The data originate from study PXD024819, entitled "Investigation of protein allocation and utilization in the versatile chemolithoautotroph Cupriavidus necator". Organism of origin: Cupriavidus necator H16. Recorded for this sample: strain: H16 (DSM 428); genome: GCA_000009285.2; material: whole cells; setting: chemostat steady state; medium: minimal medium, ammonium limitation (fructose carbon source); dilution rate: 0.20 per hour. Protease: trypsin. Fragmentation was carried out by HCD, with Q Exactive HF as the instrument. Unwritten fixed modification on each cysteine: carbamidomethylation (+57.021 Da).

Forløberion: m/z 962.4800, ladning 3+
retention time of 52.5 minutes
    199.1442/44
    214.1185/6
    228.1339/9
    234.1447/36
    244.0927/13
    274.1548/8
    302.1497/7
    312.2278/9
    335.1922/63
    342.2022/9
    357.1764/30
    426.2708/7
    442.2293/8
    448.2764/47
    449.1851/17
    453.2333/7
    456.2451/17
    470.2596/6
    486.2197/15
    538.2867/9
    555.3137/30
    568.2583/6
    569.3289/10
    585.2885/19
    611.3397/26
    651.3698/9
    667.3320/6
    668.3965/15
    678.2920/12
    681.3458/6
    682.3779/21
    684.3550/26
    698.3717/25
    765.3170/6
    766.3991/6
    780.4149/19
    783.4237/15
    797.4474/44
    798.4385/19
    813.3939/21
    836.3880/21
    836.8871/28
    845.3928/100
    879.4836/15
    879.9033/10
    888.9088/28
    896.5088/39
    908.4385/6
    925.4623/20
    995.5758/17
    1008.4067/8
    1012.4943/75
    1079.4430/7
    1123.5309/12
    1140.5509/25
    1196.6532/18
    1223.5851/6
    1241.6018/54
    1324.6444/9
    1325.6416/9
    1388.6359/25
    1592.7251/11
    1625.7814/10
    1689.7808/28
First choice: VVINELEVVNSPGFM[+15.9949]TQSQDAYLTSK 99%
Precursor mass error: +0.6 ppm | Cleavages seen: 21 of 25 | Source protein: BON domain-containing protein (H16_A3577, Q0K5T6) | Protein's organism: Cupriavidus necator | Observed mass: 2884.418 Da | Order not shown by the fragments: G13-F14, Q19-D20, S25-K26
Peak identities: 199.1442 -> b2, 214.1185 -> VN internal, 228.1339 -> IN internal, 234.1447 -> y2, 244.0927 -> NE internal, 302.1497 -> PGF internal, 312.2278 -> b3, 335.1922 -> y3, 342.2022 -> LEV internal, 357.1764 -> INE internal, 426.2708 -> b4, 442.2293 -> EVVN internal, 448.2764 -> y4, 449.1851 -> PGFM[+15.9949] internal, 456.2451 -> VINE internal, 470.2596 -> INEL internal, 486.2197 -> NELE internal, 538.2867 -> b5-NH3, 555.3137 -> b5, 611.3397 -> y5, 651.3698 -> b6-NH3, 668.3965 -> b6, 678.2920 -> PGFM[+15.9949]TQ internal, 682.3779 -> y6, 780.4149 -> b7-NH3, 797.4474 -> b7, 813.3939 -> y15-CH4SO(2+), 836.3880 -> y15-H2O(2+), 836.8871 -> y15-NH3(2+), 845.3928 -> y15(2+), 879.4836 -> b8-NH3, 879.9033 -> y16-H2O(2+), 888.9088 -> y16(2+), 896.5088 -> b8, 908.4385 -> y8-NH3, 925.4623 -> y8, 995.5758 -> b9, 1012.4943 -> y9, 1123.5309 -> y10-NH3, 1140.5509 -> y10, 1196.6532 -> b11, 1223.5851 -> y11-H2O, 1241.6018 -> y11, 1324.6444 -> y12-CH4SO, 1325.6416 -> y12-CH4SO M+1, 1388.6359 -> y12, 1592.7251 -> y14, 1625.7814 -> y15-CH4SO, 1689.7808 -> y15